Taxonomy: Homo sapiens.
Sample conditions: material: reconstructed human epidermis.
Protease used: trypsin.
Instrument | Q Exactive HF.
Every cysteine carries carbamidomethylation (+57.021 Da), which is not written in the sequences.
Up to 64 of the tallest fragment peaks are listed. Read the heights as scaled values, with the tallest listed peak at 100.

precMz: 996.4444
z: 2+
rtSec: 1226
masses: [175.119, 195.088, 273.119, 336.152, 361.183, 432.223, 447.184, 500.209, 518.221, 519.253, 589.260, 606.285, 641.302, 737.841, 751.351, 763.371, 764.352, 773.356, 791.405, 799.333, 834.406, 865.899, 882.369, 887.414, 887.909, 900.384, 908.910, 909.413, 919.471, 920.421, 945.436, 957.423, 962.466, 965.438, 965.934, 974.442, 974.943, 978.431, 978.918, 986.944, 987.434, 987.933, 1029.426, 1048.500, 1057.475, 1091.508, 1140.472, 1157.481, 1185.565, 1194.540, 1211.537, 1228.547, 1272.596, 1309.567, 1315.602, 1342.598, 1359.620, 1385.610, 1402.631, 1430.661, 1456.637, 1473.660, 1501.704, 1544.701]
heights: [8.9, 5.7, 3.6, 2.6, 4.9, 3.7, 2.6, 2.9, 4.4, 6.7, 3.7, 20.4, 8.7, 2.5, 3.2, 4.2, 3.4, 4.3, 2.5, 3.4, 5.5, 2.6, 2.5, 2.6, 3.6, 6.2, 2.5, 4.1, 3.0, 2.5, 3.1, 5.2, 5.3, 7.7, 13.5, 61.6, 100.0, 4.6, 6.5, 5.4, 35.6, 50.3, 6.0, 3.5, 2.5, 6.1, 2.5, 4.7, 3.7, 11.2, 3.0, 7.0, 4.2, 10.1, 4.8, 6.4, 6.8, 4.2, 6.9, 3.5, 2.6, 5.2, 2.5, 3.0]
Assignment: HSGSASRN(deam)HHGSAWEQSR
Estimated probability: 80%
Precursor neutral mass: 1990.874 Da
Identified fragments: 175.119 [y1] | 519.253 [y4] | 589.260 [y10-NH3^2+] | 900.384 [b17-H2O^2+] | 920.421 [y8] | 987.434 [prec-H2O^2+] | 987.933 [prec-NH3^2+] | 1057.475 [y9] | 1194.540 [y10] | 1309.567 [y11]